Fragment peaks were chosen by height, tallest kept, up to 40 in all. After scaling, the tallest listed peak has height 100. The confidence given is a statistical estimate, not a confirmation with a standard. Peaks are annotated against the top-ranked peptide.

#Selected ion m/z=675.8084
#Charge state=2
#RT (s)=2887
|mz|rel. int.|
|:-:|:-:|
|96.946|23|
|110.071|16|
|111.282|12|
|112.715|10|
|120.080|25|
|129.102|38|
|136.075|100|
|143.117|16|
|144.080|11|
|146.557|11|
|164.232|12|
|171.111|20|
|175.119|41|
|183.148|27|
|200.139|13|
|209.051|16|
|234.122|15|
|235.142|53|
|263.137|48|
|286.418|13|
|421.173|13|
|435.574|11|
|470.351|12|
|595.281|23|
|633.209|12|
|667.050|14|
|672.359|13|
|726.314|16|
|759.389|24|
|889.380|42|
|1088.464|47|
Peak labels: 175.119 -> y1 +R, 595.281 -> y5, 726.314 -> y6 +M, 889.380 -> y7 +Y, 1088.464 -> y9 +AQ, 263.137 -> b2 +VY, 235.142 -> a2, 136.075 -> imm. Y
Sequence: VYAQYMGYAER
Reliability: high
Monoisotopic mass: 1349.6074 Da | Intensity explained: 50% | Bonds covered: 5 of 10 | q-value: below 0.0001 | From protein: Adenylosuccinate synthetase (purA, A0A0K2GHK8) | Position in protein: 186-196 | Species: Nitrospira moscoviensis | Neutral mass: 1349.602 Da | Order taken from the database: V1-Y2, A3-Q4, G7-E10

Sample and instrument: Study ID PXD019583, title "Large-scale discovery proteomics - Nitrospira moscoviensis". Taxonomy: Nitrospira moscoviensis. Conditions of this sample: run type: fraction series; strain: M-1; genome: NZ_CP011801.1; material: cells; medium: NOB mineral salts medium with nitrite; setting: membrane bioreactor, steady state; extract: soluble protein fraction, high pH reversed-phase fractionated; fraction: high pH fraction 8. The peptides come from proteins digested with trypsin. Acquired on Q Exactive.